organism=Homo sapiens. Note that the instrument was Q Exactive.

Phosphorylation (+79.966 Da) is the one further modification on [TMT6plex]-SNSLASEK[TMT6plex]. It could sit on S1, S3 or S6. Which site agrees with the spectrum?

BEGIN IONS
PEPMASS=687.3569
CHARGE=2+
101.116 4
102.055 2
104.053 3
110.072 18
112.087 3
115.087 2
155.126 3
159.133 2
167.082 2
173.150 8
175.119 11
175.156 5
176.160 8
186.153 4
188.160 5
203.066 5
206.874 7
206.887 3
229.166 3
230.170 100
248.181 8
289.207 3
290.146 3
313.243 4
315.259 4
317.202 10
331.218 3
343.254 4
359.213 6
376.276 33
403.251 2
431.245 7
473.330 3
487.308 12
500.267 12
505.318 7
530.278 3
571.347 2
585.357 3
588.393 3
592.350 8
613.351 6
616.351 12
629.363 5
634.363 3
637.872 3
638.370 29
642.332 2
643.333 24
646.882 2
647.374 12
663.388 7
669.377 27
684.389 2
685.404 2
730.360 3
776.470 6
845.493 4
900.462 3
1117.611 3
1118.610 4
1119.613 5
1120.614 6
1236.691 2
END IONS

S3 is the site: [TMT6plex]-SNS[Phospho]LASEK[TMT6plex]. With the modification on S3 there is a fit to b1 at 317.202 and b2 at 431.245; with it on S1 there is not. What is seen for y3 at 592.350, y4 at 663.388 and y5 at 776.470 fits S3 and does not fit S6.

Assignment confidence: 99%
Annotated peaks:
230.170: tag ion
376.276: y1
638.370: precursor-H3PO4++
487.308: y2-H2O
500.267: b3-H3PO4
317.202: b1
592.350: y3
431.245: b2
663.388: y4
505.318: y2
776.470: y5
613.351: b4-H3PO4
845.493: y6-H3PO4
900.462: b7-H3PO4
289.207: a1
102.055: Imm-E
684.389: b5-H3PO4
403.251: a2